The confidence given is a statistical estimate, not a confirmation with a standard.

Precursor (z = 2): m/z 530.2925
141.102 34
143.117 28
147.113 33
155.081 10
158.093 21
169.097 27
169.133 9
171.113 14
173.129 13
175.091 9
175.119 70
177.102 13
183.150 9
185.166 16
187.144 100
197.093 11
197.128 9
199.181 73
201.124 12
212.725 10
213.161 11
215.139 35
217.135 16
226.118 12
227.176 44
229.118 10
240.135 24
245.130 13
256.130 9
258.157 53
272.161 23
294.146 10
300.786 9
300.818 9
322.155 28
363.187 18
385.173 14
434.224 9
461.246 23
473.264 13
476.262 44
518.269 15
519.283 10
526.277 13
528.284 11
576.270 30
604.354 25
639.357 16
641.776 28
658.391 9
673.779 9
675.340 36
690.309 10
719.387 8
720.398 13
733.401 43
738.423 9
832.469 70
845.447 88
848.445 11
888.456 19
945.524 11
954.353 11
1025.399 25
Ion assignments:
175.119 → y1
461.246 → y4
576.270 → y5
675.340 → y6
845.447 → y8
215.139 → b2
272.161 → b3
158.093 → y1-NH3
197.128 → b2-H2O
187.144 → a2
Suggested sequence: TLGLVDTGQR
Est. probability: 99%
Lower-ranked matches: nothing close
Mods: none | Elemental formula: C44H78N14O16 | Backbone bonds with an ion: 6 of 9 | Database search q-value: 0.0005 | Source protein: Plasma membrane ascorbate-dependent reductase CYBRD1 (Cybrd1, Q5RKJ2) | Residues: 274-283 | Species: Rattus norvegicus | Measured neutral mass: 1058.570 Da | Order not shown by the fragments: T1-L2, T7-Q9

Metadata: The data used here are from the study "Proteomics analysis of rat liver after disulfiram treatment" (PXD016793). Sample: Rattus norvegicus. Sample details: strain: Sprague-Dawley; material: liver; treatment: disulfiram; dose: 100 mg/kg body weight; medium: standard diet; time: 12 weeks. Peptides were produced with trypsin as the protease. Tandem mass spectra were obtained on Q Exactive by means of HCD fragmentation.